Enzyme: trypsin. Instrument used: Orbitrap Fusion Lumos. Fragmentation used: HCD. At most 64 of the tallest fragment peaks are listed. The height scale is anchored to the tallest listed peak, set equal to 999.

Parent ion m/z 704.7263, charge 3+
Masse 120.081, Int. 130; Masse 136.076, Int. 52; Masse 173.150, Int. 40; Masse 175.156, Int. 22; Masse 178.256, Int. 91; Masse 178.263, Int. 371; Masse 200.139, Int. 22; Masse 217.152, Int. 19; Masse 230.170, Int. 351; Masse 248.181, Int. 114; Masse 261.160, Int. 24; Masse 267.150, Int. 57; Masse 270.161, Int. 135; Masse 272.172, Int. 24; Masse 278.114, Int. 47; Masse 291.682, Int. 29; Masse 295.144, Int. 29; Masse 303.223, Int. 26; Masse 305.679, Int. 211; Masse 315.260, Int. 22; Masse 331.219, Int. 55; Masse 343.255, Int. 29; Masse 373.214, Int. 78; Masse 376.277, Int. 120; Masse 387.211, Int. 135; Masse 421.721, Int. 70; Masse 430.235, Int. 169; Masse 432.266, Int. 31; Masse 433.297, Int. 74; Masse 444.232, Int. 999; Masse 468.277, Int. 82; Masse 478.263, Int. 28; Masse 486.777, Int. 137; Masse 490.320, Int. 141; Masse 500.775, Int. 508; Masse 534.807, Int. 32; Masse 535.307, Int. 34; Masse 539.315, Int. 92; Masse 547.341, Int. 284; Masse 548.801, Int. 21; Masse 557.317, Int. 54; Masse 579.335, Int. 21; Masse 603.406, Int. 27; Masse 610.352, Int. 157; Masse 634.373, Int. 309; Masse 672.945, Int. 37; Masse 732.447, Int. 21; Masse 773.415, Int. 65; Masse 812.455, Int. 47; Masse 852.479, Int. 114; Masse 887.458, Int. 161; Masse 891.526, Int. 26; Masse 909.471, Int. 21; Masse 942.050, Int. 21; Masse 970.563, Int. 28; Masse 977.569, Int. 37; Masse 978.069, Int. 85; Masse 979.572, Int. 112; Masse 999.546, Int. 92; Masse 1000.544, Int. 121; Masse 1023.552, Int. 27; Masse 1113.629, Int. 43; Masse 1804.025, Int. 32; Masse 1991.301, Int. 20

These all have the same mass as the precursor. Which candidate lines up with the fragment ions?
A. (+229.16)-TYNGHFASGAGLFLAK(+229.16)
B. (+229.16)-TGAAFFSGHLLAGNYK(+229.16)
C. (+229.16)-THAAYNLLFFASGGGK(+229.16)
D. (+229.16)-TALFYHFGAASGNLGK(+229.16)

Chosen: C ((+229.16)-THAAYNLLFFASGGGK(+229.16)).

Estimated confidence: confident
Peaks accounted for: 120.081 -> imm. F, 136.076 -> imm. Y, 217.152 -> y2++, 230.170 -> tag ion, 261.160 -> internal-LF, 267.150 -> internal-FF-CO, 270.161 -> b3++, 278.114 -> internal-YN, 295.144 -> internal-FF, 303.223 -> a1, 305.679 -> b4++, 331.219 -> b1, 376.277 -> y1, 387.211 -> b5++, 433.297 -> y2, 444.232 -> b6++, 468.277 -> b2, 490.320 -> y3, 500.775 -> b7++, 539.315 -> b3, 547.341 -> y4, 548.801 -> b8-NH3++, 557.317 -> b8++, 610.352 -> b4, 634.373 -> y5, 773.415 -> b5, 852.479 -> y7, 887.458 -> b6, 999.546 -> y8, 1000.544 -> b7, 1113.629 -> b8